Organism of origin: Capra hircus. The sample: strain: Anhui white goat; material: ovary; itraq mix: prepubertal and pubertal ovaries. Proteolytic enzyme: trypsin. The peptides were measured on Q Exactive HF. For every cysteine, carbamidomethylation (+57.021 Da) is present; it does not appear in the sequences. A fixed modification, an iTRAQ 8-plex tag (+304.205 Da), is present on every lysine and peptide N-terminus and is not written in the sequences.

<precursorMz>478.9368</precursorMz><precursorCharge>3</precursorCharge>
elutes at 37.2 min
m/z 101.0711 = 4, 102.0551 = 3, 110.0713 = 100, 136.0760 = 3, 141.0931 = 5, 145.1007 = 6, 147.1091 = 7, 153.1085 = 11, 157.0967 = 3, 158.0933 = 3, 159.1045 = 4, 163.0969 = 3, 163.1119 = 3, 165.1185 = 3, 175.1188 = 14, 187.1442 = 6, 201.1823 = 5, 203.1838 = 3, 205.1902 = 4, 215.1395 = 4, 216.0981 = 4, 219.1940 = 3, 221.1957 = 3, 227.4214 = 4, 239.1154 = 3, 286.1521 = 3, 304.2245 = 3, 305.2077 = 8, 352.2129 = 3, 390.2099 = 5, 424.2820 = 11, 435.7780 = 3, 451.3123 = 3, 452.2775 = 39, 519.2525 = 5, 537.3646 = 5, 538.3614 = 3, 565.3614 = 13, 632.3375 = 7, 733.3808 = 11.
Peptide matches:
#1 FIHTLESQR [firm]
Modified residues: only the fixed ones; Explained intensity: 72%; Cleavages seen: 7 of 8; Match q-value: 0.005; Protein's organism: Capra hircus; Measured neutral mass: 1433.789 Da
Marked peaks:
- 101.0711: imm(Q)
- 102.0551: imm(E)
- 110.0713: imm(H)
- 158.0933: y1-NH3
- 175.1188: y1
- 187.1442: TL-CO internal
- 215.1395: TL internal
- 216.0981: SQ internal
- 239.1154: HT internal
- 286.1521: y2-NH3
- 390.2099: y3
- 424.2820: a1
- 452.2775: b1
- 519.2525: y4
- 537.3646: a2
- 565.3614: b2
- 632.3375: y5
- 733.3808: y6